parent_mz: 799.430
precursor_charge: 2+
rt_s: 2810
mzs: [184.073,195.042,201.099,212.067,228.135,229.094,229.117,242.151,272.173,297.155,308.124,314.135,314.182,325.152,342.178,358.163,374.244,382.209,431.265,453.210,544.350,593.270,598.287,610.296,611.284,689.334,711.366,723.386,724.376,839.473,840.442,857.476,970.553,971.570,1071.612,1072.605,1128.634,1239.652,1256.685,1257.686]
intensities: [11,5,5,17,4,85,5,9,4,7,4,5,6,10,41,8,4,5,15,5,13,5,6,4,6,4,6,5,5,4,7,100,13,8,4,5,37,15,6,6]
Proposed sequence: NNIQGTIPSELGNLK
Assignment confidence: 99%
Intensity explained: 85%
Cleavages seen: 9 of 14
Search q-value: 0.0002
Order taken from the database: P8-E10, N13-K15
Explained peaks: 201.099 [a2], 212.067 [b2-NH3], 228.135 [int(NI)], 229.094 [b2], 242.151 [int(IQ)], 314.135 [int(PSE)], 314.182 [a3], 325.152 [b3-NH3], 342.178 [b3], 374.244 [y3], 431.265 [y4], 453.210 [b4-NH3], 544.350 [y5], 598.287 [int(PSELGN)], 610.296 [b6-H2O], 611.284 [b6-NH3], 723.386 [b7-H2O], 724.376 [b7-NH3], 839.473 [y8-H2O], 840.442 [y8-NH3], 857.476 [y8], 970.553 [y9], 1071.612 [y10], 1128.634 [y11], 1239.652 [y12-NH3], 1256.685 [y12], 1257.686 [y12+i]

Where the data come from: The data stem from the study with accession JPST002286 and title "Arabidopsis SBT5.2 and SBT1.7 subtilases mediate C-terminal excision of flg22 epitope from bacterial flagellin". The study sought Arabidopsis apoplastic proteases that cleave bacterial flagellin at the C-terminus of the flg22 epitope. Proteins secreted into submerged culture medium were separated by native two-dimensional electrophoresis, active gel pieces were found with a fluorescence-quenching substrate and identified by in-gel digestion proteomics. Flagellin digests made with medium from wild-type and subtilase mutant plants were compared, and the leaf apoplast proteome was compared with the submerged culture medium proteome. The sample: organism: Arabidopsis thaliana; strain: Columbia; material: submerged culture medium; genotype: wild type; medium: B5 liquid medium with 1% sucrose; extract: Lys-C/trypsin digest. The proteins were cleaved with trypsin. The measurements used Q Exactive as the mass spectrometer and HCD for fragmentation.